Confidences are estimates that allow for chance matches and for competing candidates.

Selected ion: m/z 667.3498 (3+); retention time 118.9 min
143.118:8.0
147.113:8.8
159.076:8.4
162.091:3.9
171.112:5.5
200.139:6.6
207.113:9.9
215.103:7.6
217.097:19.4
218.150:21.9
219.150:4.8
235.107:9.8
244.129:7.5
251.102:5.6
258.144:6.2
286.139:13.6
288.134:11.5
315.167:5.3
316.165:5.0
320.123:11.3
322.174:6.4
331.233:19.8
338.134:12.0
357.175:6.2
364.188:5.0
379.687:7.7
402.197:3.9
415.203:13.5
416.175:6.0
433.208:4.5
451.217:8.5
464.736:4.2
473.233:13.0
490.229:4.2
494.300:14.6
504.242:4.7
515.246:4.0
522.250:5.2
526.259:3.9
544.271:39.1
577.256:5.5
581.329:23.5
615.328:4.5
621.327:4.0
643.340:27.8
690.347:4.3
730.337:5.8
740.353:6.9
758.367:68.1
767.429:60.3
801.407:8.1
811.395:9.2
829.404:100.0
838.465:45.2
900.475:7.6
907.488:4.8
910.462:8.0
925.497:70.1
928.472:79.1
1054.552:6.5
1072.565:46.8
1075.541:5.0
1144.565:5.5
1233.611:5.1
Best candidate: KDSAAAVDAVFSAVSSYLAK (firm)
PTMs: none; Chemical formula: C89H142N22O30; Share of listed intensity explained: 92%; Backbone bonds with an ion: 16 of 19; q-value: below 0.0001; From protein: DNA-binding protein HU (hup, Q9XB21); Protein positions: 20-39; Species: Streptococcus mutans; Precursor neutral mass: 1999.028 Da; Residues whose order the peaks leave open: K1-D2, S3-A4, V14-S15
Annotated peaks: {"143.118": "AV-CO internal", "147.113": "y1", "159.076": "SA internal", "171.112": "AV internal", "200.139": "y2-H2O", "207.113": "FS-CO internal", "215.103": "VD internal", "217.097": "FS-H2O internal", "218.150": "y2", "235.107": "FS internal", "244.129": "b2", "251.102": "SY internal", "258.144": "SAV internal", "286.139": "AVD internal", "320.123": "SSY-H2O internal", "322.174": "b7²⁺", "331.233": "y3", "338.134": "SSY internal", "357.175": "AAVD internal", "364.188": "SYL internal", "379.687": "b8²⁺", "402.197": "b4", "415.203": "b9²⁺", "433.208": "DAVF internal", "451.217": "SSYL internal", "464.736": "b10²⁺", "473.233": "b5", "494.300": "y4", "526.259": "b6-H2O", "544.271": "b6", "581.329": "y5", "643.340": "b7", "740.353": "b8-H2O", "758.367": "b8", "767.429": "y7", "801.407": "a9", "811.395": "b9-H2O", "829.404": "b9", "838.465": "y8", "900.475": "a10", "907.488": "y9-H2O", "910.462": "b10-H2O", "925.497": "y9", "928.472": "b10", "1054.552": "y10-H2O", "1072.565": "y10", "1075.541": "b11", "1144.565": "b12-H2O", "1233.611": "b13"}

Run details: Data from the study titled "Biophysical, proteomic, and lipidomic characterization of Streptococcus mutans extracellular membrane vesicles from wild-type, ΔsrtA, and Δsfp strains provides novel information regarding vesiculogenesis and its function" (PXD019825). The analysed material came from Streptococcus mutans serotype C. The sample: material: cytoplasmic membrane; medium: Terleckyj defined medium; genotype: sfp deletion. The proteins were cleaved with trypsin. Acquisition instrument: Q Exactive HF.